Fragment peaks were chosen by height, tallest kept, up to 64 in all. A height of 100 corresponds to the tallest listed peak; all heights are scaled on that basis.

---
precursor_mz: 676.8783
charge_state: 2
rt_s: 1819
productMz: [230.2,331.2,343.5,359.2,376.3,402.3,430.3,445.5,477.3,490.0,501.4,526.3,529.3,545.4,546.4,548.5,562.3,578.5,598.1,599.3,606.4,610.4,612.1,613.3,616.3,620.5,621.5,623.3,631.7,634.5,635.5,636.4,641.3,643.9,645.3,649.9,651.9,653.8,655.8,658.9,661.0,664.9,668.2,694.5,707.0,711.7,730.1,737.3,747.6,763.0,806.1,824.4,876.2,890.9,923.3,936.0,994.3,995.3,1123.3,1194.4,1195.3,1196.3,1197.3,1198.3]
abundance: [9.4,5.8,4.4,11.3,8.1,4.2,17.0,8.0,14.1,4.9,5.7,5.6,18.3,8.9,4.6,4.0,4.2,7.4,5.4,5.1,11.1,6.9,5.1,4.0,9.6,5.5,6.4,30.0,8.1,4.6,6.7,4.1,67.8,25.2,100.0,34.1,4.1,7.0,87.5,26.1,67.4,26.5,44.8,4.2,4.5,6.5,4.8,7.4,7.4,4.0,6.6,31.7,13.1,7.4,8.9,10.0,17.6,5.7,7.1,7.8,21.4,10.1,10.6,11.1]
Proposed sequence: [TMT6plex]-EAVSMETK[TMT6plex]
Confidence: confident, 99%
Mods: a TMT 6/10/11-plex tag on the N-terminus and a TMT 6/10/11-plex tag on K8
Chemical formula: C52[13C]8H103N11[15N]2O19S
Mass error: -0.2 ppm
Share of listed intensity explained: 19%
Cleavages seen: 7 of 7
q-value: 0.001
Protein: Ubiquitin carboxyl-terminal hydrolase 31 (USP31, Q70CQ4)
Residues: 351-358
Observed mass: 1351.742 Da
Peak annotations: parent-H2O²⁺ at 668.2 | y5 at 824.4 | b3 at 529.3 | b2 at 430.3 | y2 at 477.3 | b1 at 359.2 | y3 at 606.4 | b4 at 616.3 | y1 at 376.3 | a1 at 331.2 | a3 at 501.4 | a2 at 402.3

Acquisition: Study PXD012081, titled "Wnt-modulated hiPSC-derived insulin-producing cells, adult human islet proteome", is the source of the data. Taxon: Homo sapiens. Experimental condition: run type: fraction series; material: hiPSC-derived pancreatic endocrine cells and adult pancreatic islets (mixed in TMT pool); extract: basic pH reversed-phase peptide fraction. The protein sample was treated with trypsin for digestion. Acquired on Orbitrap Fusion with CID. Fragment masses are of low resolution, good to about 0.5 m/z.